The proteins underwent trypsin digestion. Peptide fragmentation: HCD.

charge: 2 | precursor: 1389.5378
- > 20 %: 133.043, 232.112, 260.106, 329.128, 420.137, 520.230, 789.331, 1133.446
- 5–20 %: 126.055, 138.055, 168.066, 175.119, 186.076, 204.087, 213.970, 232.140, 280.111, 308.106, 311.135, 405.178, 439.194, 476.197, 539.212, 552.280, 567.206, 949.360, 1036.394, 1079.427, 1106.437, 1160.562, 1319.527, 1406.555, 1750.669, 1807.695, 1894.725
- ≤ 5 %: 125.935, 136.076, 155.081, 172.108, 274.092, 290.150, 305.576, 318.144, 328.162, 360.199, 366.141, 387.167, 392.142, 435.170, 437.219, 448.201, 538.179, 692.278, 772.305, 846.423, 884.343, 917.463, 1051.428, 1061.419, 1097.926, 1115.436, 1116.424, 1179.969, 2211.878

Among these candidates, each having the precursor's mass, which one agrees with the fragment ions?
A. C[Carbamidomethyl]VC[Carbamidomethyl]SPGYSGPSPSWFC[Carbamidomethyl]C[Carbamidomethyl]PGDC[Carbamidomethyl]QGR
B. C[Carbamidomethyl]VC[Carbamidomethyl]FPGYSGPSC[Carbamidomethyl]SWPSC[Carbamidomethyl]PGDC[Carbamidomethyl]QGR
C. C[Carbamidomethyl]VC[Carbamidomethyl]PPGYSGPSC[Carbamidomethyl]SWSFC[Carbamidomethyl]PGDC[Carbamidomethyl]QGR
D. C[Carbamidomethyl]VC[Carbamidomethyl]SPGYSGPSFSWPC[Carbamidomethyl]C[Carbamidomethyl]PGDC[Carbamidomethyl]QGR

Option: B; peptide: C[Carbamidomethyl]VC[Carbamidomethyl]FPGYSGPSC[Carbamidomethyl]SWPSC[Carbamidomethyl]PGDC[Carbamidomethyl]QGR.

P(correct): 99%
Fragment assignments: y1 = 175.119 | y2 = 232.140 | y3 = 360.199 | y4 = 520.230 | y6 = 692.278 | y7 = 789.331 | y8 = 949.360 | y9 = 1036.394 | y10 = 1133.446 | y11 = 1319.527 | y12 = 1406.555 | y15 = 1750.669 | y16 = 1807.695 | y17 = 1894.725 | y20 = 2211.878 | y20(2+) = 1106.437 | y21(2+) = 1179.969 | b2 = 260.106 | b3 = 420.137 | b4 = 567.206 | b7 = 884.343 | y7-17 = 772.305 | y10-18 = 1115.436 | y10-17 = 1116.424 | y20-17(2+) = 1097.926 | a1 = 133.043 | a2 = 232.112 | a3 = 392.142 | a4 = 539.212 | int. PG = 155.081 | int. C[Carbamidomethyl]F-28 = 280.111 | int. C[Carbamidomethyl]F = 308.106 | int. PGY = 318.144 | int. PGYS = 405.178 | immonium Y = 136.076